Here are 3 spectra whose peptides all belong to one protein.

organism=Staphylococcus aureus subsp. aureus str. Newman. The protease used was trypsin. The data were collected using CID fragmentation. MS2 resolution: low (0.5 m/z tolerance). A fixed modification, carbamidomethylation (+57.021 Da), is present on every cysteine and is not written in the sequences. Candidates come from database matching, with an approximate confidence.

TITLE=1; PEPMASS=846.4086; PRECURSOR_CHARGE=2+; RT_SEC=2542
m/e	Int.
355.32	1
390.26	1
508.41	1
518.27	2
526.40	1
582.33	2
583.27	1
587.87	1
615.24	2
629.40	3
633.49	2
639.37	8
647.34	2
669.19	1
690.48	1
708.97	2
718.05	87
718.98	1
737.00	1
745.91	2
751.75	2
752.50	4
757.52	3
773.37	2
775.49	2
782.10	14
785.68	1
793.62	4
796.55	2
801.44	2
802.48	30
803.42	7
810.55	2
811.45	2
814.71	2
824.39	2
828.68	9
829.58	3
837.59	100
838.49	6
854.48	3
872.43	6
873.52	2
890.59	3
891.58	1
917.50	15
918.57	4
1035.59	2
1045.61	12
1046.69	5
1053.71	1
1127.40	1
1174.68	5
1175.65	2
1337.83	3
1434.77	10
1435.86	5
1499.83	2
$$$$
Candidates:
1. EKPYEKDYGPFYR, secure
Interpreted peaks: 518.27 (b4), 582.33 (y4), 629.40 (b5-H2O), 639.37 (y5), 708.97 (y11-H2O++), 718.05 (y11++), 757.52 (b6-H2O), 775.49 (b6), 782.10 (y12++), 802.48 (y6), 803.42 (y6 13C), 837.59 (parent-H2O++), 872.43 (b7-H2O), 890.59 (b7), 891.58 (b7 13C), 917.50 (y7), 918.57 (y7 13C), 1035.59 (b8-H2O), 1045.61 (y8), 1046.69 (y8 13C), 1174.68 (y9), 1175.65 (y9 13C), 1434.77 (y11), 1435.86 (y11 13C)

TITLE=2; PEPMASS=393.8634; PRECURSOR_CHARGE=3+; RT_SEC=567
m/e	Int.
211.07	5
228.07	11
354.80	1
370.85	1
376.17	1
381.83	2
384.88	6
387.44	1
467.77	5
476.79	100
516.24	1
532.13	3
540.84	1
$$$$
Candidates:
1. VQPSHDSPANK, secure
Interpreted peaks: 211.07 (b2-NH3), 228.07 (b2), 384.88 (y7++), 467.77 (y9-H2O++), 476.79 (y9++), 516.24 (y5)

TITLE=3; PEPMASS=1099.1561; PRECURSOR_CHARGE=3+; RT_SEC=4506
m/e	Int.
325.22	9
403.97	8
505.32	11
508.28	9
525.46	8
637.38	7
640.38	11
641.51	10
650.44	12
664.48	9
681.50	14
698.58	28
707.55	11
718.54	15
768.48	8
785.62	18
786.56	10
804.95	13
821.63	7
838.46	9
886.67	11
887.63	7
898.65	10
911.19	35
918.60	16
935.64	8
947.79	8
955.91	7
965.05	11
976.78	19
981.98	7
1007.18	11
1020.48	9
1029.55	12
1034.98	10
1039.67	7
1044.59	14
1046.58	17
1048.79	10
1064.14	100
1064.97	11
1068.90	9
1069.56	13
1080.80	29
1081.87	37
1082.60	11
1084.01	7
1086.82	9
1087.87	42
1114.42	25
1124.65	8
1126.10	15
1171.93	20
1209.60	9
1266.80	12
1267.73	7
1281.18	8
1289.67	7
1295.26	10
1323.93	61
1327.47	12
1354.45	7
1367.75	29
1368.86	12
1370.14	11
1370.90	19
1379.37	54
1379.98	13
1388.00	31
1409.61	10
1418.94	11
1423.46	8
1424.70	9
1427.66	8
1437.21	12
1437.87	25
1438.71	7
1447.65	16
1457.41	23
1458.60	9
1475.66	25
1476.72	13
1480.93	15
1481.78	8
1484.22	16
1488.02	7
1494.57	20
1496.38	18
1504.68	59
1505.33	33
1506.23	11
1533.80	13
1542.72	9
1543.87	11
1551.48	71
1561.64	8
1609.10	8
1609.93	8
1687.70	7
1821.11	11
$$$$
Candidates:
1. GHNNVQGCSDMGSMPDKITGYQSIEADDIR, secure
Interpreted peaks: 505.32 (b5-NH3), 650.44 (b6), 707.55 (b7), 718.54 (y6), 911.19 (y16++), 918.60 (y8), 955.91 (b18-H2O++), 965.05 (b18++), 976.78 (y17++), 1020.48 (y18++), 1029.55 (y9-NH3), 1039.67 (y19-H2O++), 1046.58 (y9), 1048.79 (y19++), 1069.56 (b10), 1114.42 (y20++), 1171.93 (y21++), 1209.60 (y10), 1266.80 (y11), 1267.73 (y11 13C), 1289.67 (b24++), 1295.26 (y23++), 1323.93 (y24++), 1327.47 (b13-NH3), 1354.45 (b25++), 1367.75 (y12), 1368.86 (y12 13C), 1388.00 (y25++), 1437.21 (y26++), 1475.66 (b14), 1476.72 (b14 13C), 1480.93 (y13), 1481.78 (y13 13C), 1494.57 (y27++), 1504.68 (b28++), 1551.48 (y28++), 1561.64 (b29++), 1609.10 (y14), 1609.93 (y14 13C), 1687.70 (b16), 1821.11 (y16)

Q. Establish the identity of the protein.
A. Putative formate dehydrogenase SAV2309 (SAV2309, Q931G2).

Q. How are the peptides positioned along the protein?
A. EKPYEKDYGPFYR (129-141), VQPSHDSPANK (285-295), GHNNVQGCSDMGSMPDKITGYQSIEADDIR (585-614).

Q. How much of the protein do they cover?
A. Together they cover 54 out of 984 residues (5%).